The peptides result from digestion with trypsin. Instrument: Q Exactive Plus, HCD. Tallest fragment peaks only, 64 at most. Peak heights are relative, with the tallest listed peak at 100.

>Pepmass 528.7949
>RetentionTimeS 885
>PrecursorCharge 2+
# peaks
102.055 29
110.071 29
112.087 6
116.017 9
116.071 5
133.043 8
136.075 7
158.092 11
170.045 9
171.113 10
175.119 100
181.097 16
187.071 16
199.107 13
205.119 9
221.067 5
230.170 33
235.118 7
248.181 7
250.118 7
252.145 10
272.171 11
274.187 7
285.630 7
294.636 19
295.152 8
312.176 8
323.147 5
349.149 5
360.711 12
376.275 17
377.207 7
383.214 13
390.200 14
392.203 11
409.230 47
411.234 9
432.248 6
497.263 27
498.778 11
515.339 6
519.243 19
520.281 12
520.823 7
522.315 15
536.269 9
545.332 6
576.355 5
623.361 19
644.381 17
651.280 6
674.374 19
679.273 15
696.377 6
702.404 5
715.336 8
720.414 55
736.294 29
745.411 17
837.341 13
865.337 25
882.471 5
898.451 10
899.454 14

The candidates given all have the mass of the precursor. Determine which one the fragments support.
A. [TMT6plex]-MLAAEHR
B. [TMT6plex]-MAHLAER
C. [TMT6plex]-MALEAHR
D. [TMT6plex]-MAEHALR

Candidate C: [TMT6plex]-MALEAHR. b and y ions matched in the spectrum: 6 for A, 4 for B, 9 for C and 4 for D.

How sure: 99%
What each peak is:
- 102.06: imm E
- 110.07: imm H
- 112.09: imm R-NH3
- 158.09: y1-NH3
- 175.12: y1
- 230.17: intact tag
- 295.15: y2-NH3
- 312.18: y2
- 383.21: y3
- 432.25: b2
- 520.28: prec-NH3++
- 545.33: b3
- 674.37: b4
- 696.38: y6
- 745.41: b5
- 882.47: b6